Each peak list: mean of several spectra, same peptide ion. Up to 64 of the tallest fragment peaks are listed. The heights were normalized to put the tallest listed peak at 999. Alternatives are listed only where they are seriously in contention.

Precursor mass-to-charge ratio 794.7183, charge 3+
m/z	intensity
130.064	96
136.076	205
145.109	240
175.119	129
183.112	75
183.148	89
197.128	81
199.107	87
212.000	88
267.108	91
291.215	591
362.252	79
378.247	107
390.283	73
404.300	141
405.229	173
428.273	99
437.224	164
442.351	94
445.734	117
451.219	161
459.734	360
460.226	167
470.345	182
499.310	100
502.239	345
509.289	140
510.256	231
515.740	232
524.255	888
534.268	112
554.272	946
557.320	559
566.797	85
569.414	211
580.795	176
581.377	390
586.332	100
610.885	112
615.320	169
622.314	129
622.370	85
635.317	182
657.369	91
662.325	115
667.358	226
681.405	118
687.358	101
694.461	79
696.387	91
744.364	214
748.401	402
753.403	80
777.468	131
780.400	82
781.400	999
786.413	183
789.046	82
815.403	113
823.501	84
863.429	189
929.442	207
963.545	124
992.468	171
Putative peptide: [iTRAQ4plex]-FFDLNHEITEEDLTEMVR
Certainty: 99%
Alternative assignments: none found
Mods: an iTRAQ 4-plex tag on the N-terminus | Formula: C102[13C]3H160N25[15N]O35S | Bonds covered: 13 of 17
Ion assignments: y1 175.119; y3 405.229; y4 534.268; y5 635.317; y6 748.401; y7 863.429; y8 992.468; b3 554.272; b4 667.358; b5 781.400; b6++ 459.734; b7++ 524.255; b8++ 580.795; b6-NH3++ 451.219; b7-NH3++ 515.740; b9-H2O++ 622.314; a5 753.403; precursor-NH3+++ 789.046; HE internal 267.108; tag ion 145.109

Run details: Source organism: Plasmodium falciparum. Fragmentation | HCD.